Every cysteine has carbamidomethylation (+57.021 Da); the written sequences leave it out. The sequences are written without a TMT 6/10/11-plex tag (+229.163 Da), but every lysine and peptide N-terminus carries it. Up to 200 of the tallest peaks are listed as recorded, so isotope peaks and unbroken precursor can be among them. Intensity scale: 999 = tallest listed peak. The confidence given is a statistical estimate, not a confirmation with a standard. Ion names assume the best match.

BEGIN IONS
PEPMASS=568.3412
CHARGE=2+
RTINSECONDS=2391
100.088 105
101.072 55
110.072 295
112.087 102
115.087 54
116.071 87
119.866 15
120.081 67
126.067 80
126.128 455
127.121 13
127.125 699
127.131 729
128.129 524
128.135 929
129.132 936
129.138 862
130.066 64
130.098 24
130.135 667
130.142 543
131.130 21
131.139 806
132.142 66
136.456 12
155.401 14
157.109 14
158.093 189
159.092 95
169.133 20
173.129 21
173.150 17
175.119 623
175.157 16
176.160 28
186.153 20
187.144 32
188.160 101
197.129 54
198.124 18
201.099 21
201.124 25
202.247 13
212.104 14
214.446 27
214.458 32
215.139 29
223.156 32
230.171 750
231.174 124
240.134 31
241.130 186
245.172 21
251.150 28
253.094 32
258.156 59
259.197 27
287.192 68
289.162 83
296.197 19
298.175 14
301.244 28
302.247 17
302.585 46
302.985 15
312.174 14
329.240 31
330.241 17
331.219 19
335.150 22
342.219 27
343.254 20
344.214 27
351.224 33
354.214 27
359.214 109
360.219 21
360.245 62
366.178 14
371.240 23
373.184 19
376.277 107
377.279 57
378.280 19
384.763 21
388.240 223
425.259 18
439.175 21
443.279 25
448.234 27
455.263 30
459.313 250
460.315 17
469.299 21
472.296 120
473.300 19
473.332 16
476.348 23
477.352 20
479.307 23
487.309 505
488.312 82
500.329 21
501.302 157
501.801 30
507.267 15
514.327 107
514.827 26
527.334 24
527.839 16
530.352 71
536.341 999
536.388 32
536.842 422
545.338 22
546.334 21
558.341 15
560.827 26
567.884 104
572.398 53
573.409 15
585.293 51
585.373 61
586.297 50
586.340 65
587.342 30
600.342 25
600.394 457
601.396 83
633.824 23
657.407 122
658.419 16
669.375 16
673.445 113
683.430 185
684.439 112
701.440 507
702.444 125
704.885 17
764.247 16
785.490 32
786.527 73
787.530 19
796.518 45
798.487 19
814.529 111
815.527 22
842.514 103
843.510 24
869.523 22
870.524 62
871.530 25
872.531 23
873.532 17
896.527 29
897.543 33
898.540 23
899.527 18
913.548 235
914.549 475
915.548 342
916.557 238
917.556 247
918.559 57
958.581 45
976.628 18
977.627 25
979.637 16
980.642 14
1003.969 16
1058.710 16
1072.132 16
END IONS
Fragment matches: {"175.119": "y1 +R", "287.192": "b1 +G", "388.240": "b2 +T", "487.309": "b3 +V", "600.394": "b4 +L", "701.440": "b5 +T", "814.529": "b6 +L", "157.109": "y1-H2O", "158.093": "y1-NH3", "258.156": "y2-CH4SO", "371.240": "y3-CH4SO", "585.373": "y5-CH4SO", "684.439": "y6-CH4SO", "785.490": "y7-CH4SO", "469.299": "b3-H2O", "683.430": "b5-H2O", "796.518": "b6-H2O", "259.197": "a1", "360.245": "a2", "459.313": "a3", "572.398": "a4", "673.445": "a5", "786.527": "a6", "536.341": "p-CH4SO++", "112.087": "R-NH3 immonium", "230.171": "tag ion", "126.128": "tag reporter", "127.121": "tag reporter", "127.125": "tag reporter", "127.131": "tag reporter", "128.129": "tag reporter", "128.135": "tag reporter", "129.132": "tag reporter", "129.138": "tag reporter", "130.135": "tag reporter", "130.142": "tag reporter", "131.130": "tag reporter", "131.139": "tag reporter", "132.142": "tag reporter M+1", "231.174": "tag ion M+1", "460.315": "a3 M+1", "488.312": "b3 M+1", "536.842": "p-CH4SO++ M+1", "601.396": "b4 M+1", "702.444": "b5 M+1", "787.530": "a6 M+1", "815.527": "b6 M+1"}
Interpretation: GTVLTLM[Oxidation]R
Match confidence: very strong
Error: +3.9 ppm; Intensity explained: 69%; Bonds covered: 7 of 7; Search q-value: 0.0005; Protein: Mitochondrial carnitine/acylcarnitine carrier protein (Slc25a20, Q9Z2Z6); Position in protein: 171-178; Taxon: Mus musculus; Observed mass: 1134.668 Da

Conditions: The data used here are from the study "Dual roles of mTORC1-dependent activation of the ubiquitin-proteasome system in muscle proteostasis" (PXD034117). Species sampled: Mus musculus. Sample conditions: material: skeletal muscle. enzyme=trypsin. Instrument: Q Exactive HF.